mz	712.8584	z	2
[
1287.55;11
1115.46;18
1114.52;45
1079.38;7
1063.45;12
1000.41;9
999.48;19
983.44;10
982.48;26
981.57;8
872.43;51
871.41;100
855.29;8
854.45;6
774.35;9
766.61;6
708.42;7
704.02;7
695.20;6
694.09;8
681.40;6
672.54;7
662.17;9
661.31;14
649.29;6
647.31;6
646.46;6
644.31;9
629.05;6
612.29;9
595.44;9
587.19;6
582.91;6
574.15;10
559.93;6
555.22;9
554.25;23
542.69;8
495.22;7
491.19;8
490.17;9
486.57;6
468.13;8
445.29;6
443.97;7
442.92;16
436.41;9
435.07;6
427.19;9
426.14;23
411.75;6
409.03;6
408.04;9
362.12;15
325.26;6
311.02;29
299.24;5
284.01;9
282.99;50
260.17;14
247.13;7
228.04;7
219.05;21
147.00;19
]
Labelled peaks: {"147.00": "y1", "260.17": "y2", "282.99": "a2", "311.02": "b2", "408.04": "b3-H2O", "426.14": "b3", "427.19": "b3 isotope", "436.41": "y8^2+", "554.25": "b4", "555.22": "b4 isotope", "644.31": "y6-NH3", "661.31": "y6", "774.35": "y7", "854.45": "y8-NH3", "871.41": "y8", "872.43": "y8 isotope", "981.57": "y9-H2O", "982.48": "y9-NH3", "983.44": "y9-NH3 isotope", "999.48": "y9", "1000.41": "y9 isotope", "1114.52": "y10", "1115.46": "y10 isotope"}
Best candidate: M[+15.9949]YDQPLNSTVLK [99%]
Elemental formula: C62H101N15O21S
Precursor mass error: +0.4 ppm
Matched intensity: 62%
Protein match: RelA/SpoT domain protein (HMPREF0389_01594, D6GU04)
Protein positions: 1-12
Observed mass: 1423.702 Da
Residues the ladder does not order: M1-Y2, N7-V10

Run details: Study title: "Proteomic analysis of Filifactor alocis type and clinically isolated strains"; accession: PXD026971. The sample was prepared from Filifactor alocis. The study compares the whole proteomes of a Filifactor alocis reference strain and nine clinical oral isolates by label-free quantification, in triplicate cultures per strain. Strains carrying the RTX toxin gene ftxA are compared with strains lacking it. Plate-grown cells (FAA, anaerobic, 3 days) suspended in PBS, digested with PreOmics iST kit; nano-LC C18 (EASY-Spray) 110 min gradient, Orbitrap Fusion DDA, HCD ion trap MS/MS; pooled reference sample for Progenesis label-free quantification. Sample conditions: material: cells; medium: fastidious anaerobe agar; time: 3 days; extract: tryptic digest (PreOmics iST). Digestion protease: trypsin. Fragmentation: HCD; instrument: Orbitrap Fusion. Fragment masses are of low resolution, good to about 0.5 m/z.